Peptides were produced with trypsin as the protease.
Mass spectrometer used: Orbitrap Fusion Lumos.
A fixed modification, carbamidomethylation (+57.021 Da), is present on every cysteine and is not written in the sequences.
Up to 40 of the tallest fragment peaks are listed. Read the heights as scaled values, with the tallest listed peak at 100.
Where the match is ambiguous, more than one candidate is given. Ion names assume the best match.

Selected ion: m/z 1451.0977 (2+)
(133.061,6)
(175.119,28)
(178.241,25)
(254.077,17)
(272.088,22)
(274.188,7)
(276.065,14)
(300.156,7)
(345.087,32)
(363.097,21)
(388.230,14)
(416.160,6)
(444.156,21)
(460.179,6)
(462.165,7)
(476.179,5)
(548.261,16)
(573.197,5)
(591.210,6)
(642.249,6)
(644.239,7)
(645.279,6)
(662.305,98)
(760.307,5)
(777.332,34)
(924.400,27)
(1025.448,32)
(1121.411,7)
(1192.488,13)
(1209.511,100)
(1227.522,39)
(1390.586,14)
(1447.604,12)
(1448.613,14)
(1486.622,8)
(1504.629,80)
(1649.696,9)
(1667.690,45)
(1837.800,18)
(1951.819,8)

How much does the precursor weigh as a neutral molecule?
2900.181 Da, which is the difference m/z − 1.00728 multiplied by 2.

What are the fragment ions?
y1 175.12; y2 274.19; b2 276.07; internal VEA 300.16; b3-H2O 345.09; b3 363.10; y3 388.23; b4-H2O 444.16; b4 462.17; internal CSVE 476.18; y4 548.26; b5-H2O 573.20; b5 591.21; b6-H2O 644.24; y5-NH3 645.28; y5 662.31; y6-NH3 760.31; y6 777.33; y7 924.40; y8 1025.45; b12 1121.41; y9-H2O 1209.51; y9 1227.52; y10 1390.59; y11 1447.60; y11 M+1 1448.61; y12-H2O 1486.62; y12 1504.63; y13 1667.69; y15 1837.80

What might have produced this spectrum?
DCSVEASGGSNGLYGGYW[+15.9949]TFDNCNVR
Conf.: highly likely, 90%